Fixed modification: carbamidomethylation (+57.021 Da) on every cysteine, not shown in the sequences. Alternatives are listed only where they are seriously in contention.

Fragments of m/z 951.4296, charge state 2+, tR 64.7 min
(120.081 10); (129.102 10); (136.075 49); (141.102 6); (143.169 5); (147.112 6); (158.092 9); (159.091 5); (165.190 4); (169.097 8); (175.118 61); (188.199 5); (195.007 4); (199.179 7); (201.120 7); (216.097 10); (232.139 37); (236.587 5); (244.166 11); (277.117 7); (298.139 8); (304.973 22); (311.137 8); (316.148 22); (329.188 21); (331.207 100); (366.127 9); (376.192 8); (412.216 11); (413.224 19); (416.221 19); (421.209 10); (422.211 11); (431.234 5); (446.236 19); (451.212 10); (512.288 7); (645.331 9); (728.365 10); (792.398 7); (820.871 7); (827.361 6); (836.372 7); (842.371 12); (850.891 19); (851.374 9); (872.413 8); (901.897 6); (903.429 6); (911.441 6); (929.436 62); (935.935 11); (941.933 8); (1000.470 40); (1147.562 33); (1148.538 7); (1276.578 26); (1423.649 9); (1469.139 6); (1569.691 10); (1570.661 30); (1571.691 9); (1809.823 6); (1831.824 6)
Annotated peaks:
immonium F 120.081
immonium Y 136.075
y1-NH3 158.092
y1 175.118
b2 201.120
y2 232.139
int. FE 277.117
b3-H2O 298.139
int. YF 311.137
b3 316.148
y3 329.188
int. SDY 366.127
y4 416.221
y8 728.365
y17-H2O^2 842.371
y17^2 851.374
y10 872.413
y11-H2O 911.441
y11 929.436
y12 1000.470
y14 1276.578
y15 1423.649
y16-NH3 1569.691
Best match: ISDYFEFAGGSGPGTSPGR
How sure: confident, 99%
Alternative assignments: n/a
Calculated mass: 1900.8592 Da | Share of listed intensity explained: 48% | Protein's organism: Mus musculus | Measured neutral mass: 1900.845 Da | Stretches of unproven order: I1-S2, E6-F7, G10-S11, G12-T15

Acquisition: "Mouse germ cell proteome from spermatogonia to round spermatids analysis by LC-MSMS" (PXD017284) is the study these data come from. Biological source: Mus musculus. Sample conditions: material: male germ cells; fraction: fraction 2. Proteins were proteolysed with trypsin. Fragmentation: HCD; instrument: Q Exactive HF.